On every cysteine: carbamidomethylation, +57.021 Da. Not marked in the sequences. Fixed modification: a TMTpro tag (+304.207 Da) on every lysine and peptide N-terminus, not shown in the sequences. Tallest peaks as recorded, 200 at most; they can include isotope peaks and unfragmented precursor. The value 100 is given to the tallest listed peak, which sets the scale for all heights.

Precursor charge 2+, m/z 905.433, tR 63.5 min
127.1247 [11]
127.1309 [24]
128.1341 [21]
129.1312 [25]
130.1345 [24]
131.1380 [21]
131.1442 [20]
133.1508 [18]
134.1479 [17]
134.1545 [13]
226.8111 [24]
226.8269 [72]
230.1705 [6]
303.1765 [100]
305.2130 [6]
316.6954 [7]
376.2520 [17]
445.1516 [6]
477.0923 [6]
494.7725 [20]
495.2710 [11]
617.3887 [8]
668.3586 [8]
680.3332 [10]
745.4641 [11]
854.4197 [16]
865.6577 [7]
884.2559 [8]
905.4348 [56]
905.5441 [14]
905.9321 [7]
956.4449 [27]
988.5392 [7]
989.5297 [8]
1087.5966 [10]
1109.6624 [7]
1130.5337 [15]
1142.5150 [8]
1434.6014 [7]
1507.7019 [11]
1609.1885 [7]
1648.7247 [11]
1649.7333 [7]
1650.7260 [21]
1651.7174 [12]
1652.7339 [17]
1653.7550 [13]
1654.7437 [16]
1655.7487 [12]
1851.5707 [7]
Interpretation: AYEADFEVYDQR
Confidence: 90%
Modified residues: only the fixed ones
Elemental formula: C75[13C]7H117N17[15N]2O27
Calculated monoisotopic mass: 1808.8542 Da
Cleavages seen: 5 of 11
Measured neutral mass: 1808.851 Da
Stretches of unproven order: Y2-E3, A4-D5, F6-E7, V8-D10, Q11-R12
Peak identities:
reporter: 127.1247
reporter: 127.1309
reporter: 128.1341
reporter: 129.1312
reporter: 130.1345
reporter: 131.1380
reporter: 131.1442
reporter: 133.1508
reporter: 134.1479
reporter: 134.1545
y2: 303.1765
cleaved tag: 305.2130
b1: 376.2520
b3: 668.3586
y5: 680.3332
b5: 854.4197
prec 2+: 905.4348
prec 2+ M+1: 905.9321
y7: 956.4449
b7: 1130.5337
y9: 1142.5150
y11: 1434.6014
b10: 1507.7019

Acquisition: Sample organism: Bdellovibrio bacteriovorus HD100. Experimental condition: strain: HD100 and K-12 MG1655; material: cell pellet; genotype: wild type; medium: Ca/HEPES buffer. Cleaved with trypsin. Instrument of acquisition: Orbitrap Fusion Lumos.